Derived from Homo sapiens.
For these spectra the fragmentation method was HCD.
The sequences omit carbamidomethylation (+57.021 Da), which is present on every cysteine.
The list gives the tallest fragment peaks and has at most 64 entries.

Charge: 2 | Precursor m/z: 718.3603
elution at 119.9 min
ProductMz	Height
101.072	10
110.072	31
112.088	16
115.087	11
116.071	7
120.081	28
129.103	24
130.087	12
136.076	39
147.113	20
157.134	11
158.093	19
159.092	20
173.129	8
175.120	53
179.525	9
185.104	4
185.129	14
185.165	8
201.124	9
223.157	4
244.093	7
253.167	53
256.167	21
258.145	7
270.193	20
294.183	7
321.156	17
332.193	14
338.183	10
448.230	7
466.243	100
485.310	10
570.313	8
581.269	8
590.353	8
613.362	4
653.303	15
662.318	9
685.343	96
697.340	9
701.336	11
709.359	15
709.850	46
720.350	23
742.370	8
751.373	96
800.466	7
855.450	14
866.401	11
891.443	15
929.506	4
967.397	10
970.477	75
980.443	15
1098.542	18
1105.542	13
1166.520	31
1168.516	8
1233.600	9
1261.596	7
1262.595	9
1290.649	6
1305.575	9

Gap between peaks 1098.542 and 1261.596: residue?
The distance between the peaks is 163.054, which fits the residue mass of tyrosine (Y), 163.063.

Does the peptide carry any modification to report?
No reportable modification.

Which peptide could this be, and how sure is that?
IRWNDGLDQYR
Posterior probability: 0.99
Alternatives: none close

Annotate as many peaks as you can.
175.120 -> y1; 338.183 -> y2; 466.243 -> y3; 581.269 -> y4; 751.373 -> y6; 866.401 -> y7; 980.443 -> y8; 1166.520 -> y9; 270.193 -> b2; 570.313 -> b4; 685.343 -> b5; 742.370 -> b6; 855.450 -> b7; 970.477 -> b8; 1098.542 -> b9; 1261.596 -> b10; 158.093 -> y1-NH3; 321.156 -> y2-NH3; 448.230 -> y3-H2O; 653.303 -> y10-NH3^2; 253.167 -> b2-NH3; 1233.600 -> a10; 709.359 -> precursor-H2O^2; 709.850 -> precursor-NH3^2; 244.093 -> int(DQ); 101.072 -> immonium Q; 112.088 -> immonium R-NH3; 136.076 -> immonium Y; 159.092 -> immonium W; 1262.595 -> b10 iso1

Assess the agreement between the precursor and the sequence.
m/z (calc) = 718.3575; error = +3.9 ppm.

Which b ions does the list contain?
b2, b4, b5, b6, b7, b8, b9 and b10.

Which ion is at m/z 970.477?
m/z 970.477 represents b8, namely the first 8 residues (IRWNDGLD), charge 1+.

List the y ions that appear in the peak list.
y1, y2, y3, y4, y6, y7, y8 and y9.